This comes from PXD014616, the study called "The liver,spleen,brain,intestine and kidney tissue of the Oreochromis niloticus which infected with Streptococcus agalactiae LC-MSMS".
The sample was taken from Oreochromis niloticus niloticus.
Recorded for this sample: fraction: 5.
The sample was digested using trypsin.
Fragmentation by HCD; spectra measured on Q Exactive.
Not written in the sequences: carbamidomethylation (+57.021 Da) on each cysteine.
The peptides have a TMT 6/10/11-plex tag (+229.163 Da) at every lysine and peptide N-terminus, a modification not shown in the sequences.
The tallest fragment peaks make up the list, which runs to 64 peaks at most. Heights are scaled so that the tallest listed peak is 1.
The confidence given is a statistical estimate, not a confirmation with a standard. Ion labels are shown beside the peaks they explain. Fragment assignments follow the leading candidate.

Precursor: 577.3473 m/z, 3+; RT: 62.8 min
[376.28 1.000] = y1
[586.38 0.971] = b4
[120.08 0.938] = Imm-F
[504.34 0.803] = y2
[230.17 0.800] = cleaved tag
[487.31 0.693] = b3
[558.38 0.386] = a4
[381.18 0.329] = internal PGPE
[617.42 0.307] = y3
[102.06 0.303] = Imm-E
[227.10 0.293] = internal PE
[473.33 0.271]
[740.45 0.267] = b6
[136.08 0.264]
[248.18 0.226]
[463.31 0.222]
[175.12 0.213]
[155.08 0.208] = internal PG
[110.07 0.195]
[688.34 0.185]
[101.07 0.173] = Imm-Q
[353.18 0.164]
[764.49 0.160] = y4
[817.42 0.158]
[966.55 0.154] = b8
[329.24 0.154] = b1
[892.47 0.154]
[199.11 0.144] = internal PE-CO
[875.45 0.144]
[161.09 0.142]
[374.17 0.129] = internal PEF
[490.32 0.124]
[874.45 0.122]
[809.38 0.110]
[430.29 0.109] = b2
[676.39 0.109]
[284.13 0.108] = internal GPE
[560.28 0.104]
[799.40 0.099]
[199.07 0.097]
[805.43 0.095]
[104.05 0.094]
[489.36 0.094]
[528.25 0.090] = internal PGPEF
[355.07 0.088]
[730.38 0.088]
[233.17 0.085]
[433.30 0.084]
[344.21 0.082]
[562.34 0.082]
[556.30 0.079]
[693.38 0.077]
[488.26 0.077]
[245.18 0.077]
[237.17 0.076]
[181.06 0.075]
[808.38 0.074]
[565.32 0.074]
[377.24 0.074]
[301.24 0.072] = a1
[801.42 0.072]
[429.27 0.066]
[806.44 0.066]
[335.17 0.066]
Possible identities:
1) VTGVPGPEFIQK: confident
Mods: only the fixed ones
Elemental formula: C75[13C]8H134N16[15N]2O21
Monoisotopic mass: 1729.0180 Da
Mass error: +1.2 ppm
Bond coverage: 9 of 11
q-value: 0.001
Protein match: mitogen-activated protein kinase (mapk13, A0A669C471)